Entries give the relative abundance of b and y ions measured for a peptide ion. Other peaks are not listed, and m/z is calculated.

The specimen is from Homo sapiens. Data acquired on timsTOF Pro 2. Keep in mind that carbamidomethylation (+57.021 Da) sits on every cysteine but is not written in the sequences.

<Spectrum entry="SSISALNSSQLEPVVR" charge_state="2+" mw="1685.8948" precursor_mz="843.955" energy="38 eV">
<mz>375.187 446.225 470.309 559.309 599.351 673.352 712.435 760.384 840.494 847.416 927.526 1014.558 1128.601 1241.685 1399.754 1512.790</mz>
<intensity>45 69 39 49 34 44 30 32 19 10 56 100 57 31 39 29</intensity>
<ion>"b4" "b5" "y4" "b6" "y5" "b7" "y6" "b8" "y7" "b9" "y8" "y9" "y10" "y11" "y13" "b15"</ion>
</Spectrum>

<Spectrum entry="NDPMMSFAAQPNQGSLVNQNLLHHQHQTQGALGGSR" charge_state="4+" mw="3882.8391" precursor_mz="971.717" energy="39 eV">
<mz>319.172 589.211 676.243 823.311 927.478 965.386 974.501 1093.444 1226.631 1396.208</mz>
<intensity>61 25 91 62 78 44 54 34 100 53</intensity>
<ion>"y3" "b5" "b6" "b7" "y17^2+" "b9" "y10" "b10" "y23^2+" "y26^2+"</ion>
</Spectrum>

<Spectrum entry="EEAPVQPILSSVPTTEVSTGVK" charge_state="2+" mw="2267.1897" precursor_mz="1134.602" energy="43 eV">
<mz>427.182 491.282 654.309 751.362 1018.542 1204.642</mz>
<intensity>48 59 87 56 100 51</intensity>
<ion>"b4" "y5" "b6" "b7" "y10" "y12"</ion>
</Spectrum>

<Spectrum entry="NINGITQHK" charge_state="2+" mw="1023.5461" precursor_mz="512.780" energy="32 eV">
<mz>284.172 412.230 512.283 513.278 626.362 683.383 797.426</mz>
<intensity>100 34 73 98 74 51 58</intensity>
<ion>"y2" "y3" "b5" "y4" "y5" "y6" "y7"</ion>
</Spectrum>

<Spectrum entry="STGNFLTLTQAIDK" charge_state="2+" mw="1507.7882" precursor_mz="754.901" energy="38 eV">
<mz>262.140 360.151 375.224 446.261 507.220 574.320 620.304 675.367 721.352 788.451 834.436 889.499 1002.583 1063.542 1134.579 1149.651 1247.663 1263.694 1320.716 1362.690</mz>
<intensity>52 58 15 37 19 11 20 87 11 68 14 100 29 2 10 23 14 6 17 12</intensity>
<ion>"y2" "b4" "y3" "y4" "b5" "y5" "b6" "y6" "b7" "y7" "b8" "y8" "y9" "b10" "b11" "y10" "b12" "y11" "y12" "b13"</ion>
</Spectrum>

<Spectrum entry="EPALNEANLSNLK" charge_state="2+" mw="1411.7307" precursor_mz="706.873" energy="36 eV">
<mz>461.272 525.267 574.356 654.309 688.399 759.436 839.389 888.479 1002.521 1115.605 1186.643</mz>
<intensity>43 52 66 51 34 100 40 45 55 47 38</intensity>
<ion>"y4" "b5" "y5" "b6" "y6" "y7" "b8" "y8" "y9" "y10" "y11"</ion>
</Spectrum>

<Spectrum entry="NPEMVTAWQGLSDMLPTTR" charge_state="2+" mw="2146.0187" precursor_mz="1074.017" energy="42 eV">
<mz>341.146 472.186 474.267 571.254 718.392 743.339 833.419 920.451 929.419 1057.477 1090.556 1218.615 1475.731 1576.779</mz>
<intensity>71 60 75 89 100 85 39 31 55 73 59 47 12 15</intensity>
<ion>"b3" "b4" "y4" "b5" "y6" "b7" "y7" "y8" "b8" "b9" "y10" "y11" "y13" "y14"</ion>
</Spectrum>

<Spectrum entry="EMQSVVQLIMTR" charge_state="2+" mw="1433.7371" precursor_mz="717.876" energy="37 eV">
<mz>261.090 276.167 389.149 407.207 476.181 520.291 575.249 633.375 674.318 761.434 802.376 860.502 959.571 1046.603 1174.661</mz>
<intensity>42 100 82 65 8 63 62 8 45 42 24 96 74 57 46</intensity>
<ion>"b2" "y2" "b3" "y3" "b4" "y4" "b5" "y5" "b6" "y6" "b7" "y7" "y8" "y9" "y10"</ion>
</Spectrum>

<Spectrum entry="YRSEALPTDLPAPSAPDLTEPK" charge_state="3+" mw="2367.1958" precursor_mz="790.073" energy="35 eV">
<mz>244.166 400.213 409.214 435.732 517.251 527.774 536.246 563.293 573.793 587.340 607.283 611.819 622.320 657.838 668.361 720.367 799.420 817.420 870.457 918.468 957.489 998.505 1033.495 1054.542 1125.579 1146.579 1222.631 1314.669</mz>
<intensity>50 54 27 53 56 100 14 49 37 35 41 77 48 45 19 47 40 21 5 47 30 45 32 35 12 13 30 27</intensity>
<ion>"y2" "y7^2+" "b7^2+" "y8^2+" "b9^2+" "y10^2+" "b4" "y11^2+" "b10^2+" "y5" "b5" "y12^2+" "b11^2+" "b12^2+" "y13^2+" "b6" "y7" "b7" "y8" "b8" "y9" "b19^2+" "b9" "y10" "y11" "b10" "y12" "b12"</ion>
</Spectrum>

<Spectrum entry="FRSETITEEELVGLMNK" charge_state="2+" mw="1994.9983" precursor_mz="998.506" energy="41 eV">
<mz>392.196 562.302 661.370 774.454 903.497 1093.516 1222.559 1335.643</mz>
<intensity>78 100 19 36 41 64 39 36</intensity>
<ion>"y3" "y5" "y6" "y7" "y8" "b9" "b10" "b11"</ion>
</Spectrum>

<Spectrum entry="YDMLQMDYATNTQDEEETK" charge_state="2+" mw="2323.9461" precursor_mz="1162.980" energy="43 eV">
<mz>279.098 377.203 410.138 506.246 523.222 635.288 651.281 750.315 782.321 878.374 897.348 979.421 1060.411 1093.464 1131.448 1194.512 1265.549 1428.613 1674.680</mz>
<intensity>92 72 92 72 28 66 53 31 53 12 64 14 49 68 34 53 31 27 100</intensity>
<ion>"b2" "y3" "b3" "y4" "b4" "y5" "b5" "y6" "b6" "y7" "b7" "y8" "b8" "y9" "b9" "y10" "y11" "y12" "y14"</ion>
</Spectrum>